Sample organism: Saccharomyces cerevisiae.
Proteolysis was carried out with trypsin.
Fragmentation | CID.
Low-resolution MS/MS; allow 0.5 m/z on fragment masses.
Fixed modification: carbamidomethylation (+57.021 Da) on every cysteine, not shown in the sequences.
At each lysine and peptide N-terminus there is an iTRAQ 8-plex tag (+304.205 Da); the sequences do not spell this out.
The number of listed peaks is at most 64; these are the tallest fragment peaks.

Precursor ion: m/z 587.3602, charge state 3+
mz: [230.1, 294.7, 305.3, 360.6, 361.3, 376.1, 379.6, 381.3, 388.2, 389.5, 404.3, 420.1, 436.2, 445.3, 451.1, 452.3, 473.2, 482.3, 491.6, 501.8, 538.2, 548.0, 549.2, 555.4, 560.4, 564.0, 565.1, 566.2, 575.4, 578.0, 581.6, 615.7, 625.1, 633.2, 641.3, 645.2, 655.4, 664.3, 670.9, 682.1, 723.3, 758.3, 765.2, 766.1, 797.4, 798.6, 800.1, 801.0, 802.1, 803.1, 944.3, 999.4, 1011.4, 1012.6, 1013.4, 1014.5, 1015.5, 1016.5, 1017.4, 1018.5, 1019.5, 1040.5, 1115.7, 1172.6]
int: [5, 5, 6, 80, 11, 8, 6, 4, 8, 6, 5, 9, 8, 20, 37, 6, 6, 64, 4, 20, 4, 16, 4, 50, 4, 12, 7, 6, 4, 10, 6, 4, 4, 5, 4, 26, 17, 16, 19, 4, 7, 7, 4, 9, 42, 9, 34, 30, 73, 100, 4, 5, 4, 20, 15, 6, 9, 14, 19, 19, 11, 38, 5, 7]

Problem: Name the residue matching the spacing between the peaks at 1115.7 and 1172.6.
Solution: That is a gap of 56.9, so it matches glycine (G) (residue mass 57.0).

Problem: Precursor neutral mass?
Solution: In daltons, 1759.059, from (m/z − 1.00728) × 3.

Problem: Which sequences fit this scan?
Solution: VTQQQLIGHK (confident, 99%)

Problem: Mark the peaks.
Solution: {"294.7": "y2^2+", "404.3": "b1", "436.2": "y5^2+ or b5-18^2+", "445.3": "b5^2+", "451.1": "y1", "452.3": "y1 M+1", "501.8": "b6^2+", "578.0": "b8-18^2+", "645.2": "y3", "655.4": "b9^2+", "758.3": "y4", "1115.7": "b7", "1172.6": "b8"}

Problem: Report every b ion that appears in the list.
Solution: b1, b5, b6, b7, b8 and b9.

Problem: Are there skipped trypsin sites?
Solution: Missed cleavages: none.